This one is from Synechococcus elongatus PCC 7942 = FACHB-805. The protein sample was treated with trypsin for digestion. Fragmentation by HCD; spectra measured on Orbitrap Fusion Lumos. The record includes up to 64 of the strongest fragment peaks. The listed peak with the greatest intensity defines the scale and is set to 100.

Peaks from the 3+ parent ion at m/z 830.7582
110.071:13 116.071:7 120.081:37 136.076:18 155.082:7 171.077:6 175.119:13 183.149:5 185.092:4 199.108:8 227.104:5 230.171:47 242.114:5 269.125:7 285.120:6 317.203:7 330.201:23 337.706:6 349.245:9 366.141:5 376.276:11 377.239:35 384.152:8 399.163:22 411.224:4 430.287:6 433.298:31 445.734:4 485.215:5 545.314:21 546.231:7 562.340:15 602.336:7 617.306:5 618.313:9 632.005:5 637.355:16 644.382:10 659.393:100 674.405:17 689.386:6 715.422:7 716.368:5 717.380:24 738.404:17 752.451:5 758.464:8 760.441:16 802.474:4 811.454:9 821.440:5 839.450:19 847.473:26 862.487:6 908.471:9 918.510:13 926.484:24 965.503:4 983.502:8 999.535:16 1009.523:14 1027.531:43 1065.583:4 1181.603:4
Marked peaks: {"376.28": "y1", "433.30": "y2", "562.34": "y3", "659.39": "y4", "330.20": "y4^2+", "760.44": "y5", "847.47": "y6", "918.51": "y7", "1065.58": "y8", "377.24": "b1", "637.36": "b3", "738.40": "b4", "839.45": "b5", "926.48": "b6", "1027.53": "b7", "545.31": "y3-NH3", "821.44": "b5-H2O", "908.47": "b6-H2O", "1009.52": "b7-H2O", "349.25": "a1", "811.45": "a5", "999.54": "a7", "171.08": "int. P(+15.99)G", "199.11": "int. TP", "227.10": "int. PE", "285.12": "int. P(+15.99)GN", "399.16": "int. P(+15.99)GNN", "546.23": "int. P(+15.99)GNNF", "120.08": "immonium F", "136.08": "immonium Y", "230.17": "whole tag"}
Best candidate: (+229.16)-FPYTTSTP(+15.99)GNNFASTPEGK(+229.16)
Confidence: 0.60